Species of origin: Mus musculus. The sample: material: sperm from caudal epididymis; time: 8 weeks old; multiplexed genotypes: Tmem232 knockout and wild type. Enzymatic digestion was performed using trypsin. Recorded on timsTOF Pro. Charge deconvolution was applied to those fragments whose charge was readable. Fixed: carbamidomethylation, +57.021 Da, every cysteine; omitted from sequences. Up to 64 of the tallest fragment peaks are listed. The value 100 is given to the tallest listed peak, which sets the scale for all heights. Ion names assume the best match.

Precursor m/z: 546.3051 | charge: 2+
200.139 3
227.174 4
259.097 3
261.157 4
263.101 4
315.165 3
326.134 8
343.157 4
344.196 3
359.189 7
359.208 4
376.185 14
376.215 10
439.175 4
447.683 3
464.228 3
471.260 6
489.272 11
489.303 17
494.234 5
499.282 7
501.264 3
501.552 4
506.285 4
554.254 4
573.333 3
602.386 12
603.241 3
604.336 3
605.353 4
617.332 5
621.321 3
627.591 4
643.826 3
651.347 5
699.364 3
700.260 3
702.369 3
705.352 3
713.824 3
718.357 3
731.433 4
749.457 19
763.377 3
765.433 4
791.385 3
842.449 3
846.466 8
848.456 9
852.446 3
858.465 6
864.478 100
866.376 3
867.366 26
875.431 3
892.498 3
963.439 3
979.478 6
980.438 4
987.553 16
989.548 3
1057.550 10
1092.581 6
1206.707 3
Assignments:
376.215,y3 +QTK
489.303,y4 +L
602.386,y5 +L
749.457,y6 +F
864.478,y7 +D
343.157,b3 +NLD
359.189,y3-NH3
731.433,y6-H2O
846.466,y7-H2O
326.134,b3-NH3
699.364,b6-NH3
200.139,a2
315.165,a3
227.174,int. LL
261.157,int. FL
263.101,int. DF
376.185,int. LDF
489.272,int. LDFL
Ranked matches:
  NLDFLLQTK [confident]
Molecular formula: C50H82N12O15
Monoisotopic mass: 1090.6023 Da
Explained intensity: 52%
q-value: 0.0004
From protein: PGAP2-interacting protein (Cwh43, Q91YL7)
Protein positions: 371-379
Observed mass: 1090.596 Da
Residues the ladder does not order: N1-L2, Q7-K9